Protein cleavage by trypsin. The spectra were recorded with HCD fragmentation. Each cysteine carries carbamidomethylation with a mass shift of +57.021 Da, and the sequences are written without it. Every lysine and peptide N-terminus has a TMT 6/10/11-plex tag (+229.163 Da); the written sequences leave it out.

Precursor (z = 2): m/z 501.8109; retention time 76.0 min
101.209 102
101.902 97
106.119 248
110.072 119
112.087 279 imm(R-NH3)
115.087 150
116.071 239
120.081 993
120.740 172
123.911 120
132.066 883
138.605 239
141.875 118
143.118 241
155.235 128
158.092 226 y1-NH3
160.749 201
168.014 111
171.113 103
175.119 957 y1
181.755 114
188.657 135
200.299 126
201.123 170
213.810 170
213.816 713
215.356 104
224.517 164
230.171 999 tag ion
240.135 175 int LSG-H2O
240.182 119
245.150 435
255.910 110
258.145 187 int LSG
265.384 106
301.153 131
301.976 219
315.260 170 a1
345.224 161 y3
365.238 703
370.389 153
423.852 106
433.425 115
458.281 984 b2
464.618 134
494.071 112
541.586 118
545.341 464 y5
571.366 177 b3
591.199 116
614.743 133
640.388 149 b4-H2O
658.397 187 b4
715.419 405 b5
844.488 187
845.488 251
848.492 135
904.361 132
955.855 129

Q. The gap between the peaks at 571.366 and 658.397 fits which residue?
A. The distance between the peaks is 87.031, which fits the residue mass of serine (S), 87.032.

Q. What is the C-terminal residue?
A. That is arginine (R).

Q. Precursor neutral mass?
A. 1001.607 Da, where the mass equals 2 times (m/z − 1.00728).

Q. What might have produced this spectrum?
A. {"IDLSGLR": "probable"}

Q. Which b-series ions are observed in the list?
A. b2, b3, b4 and b5.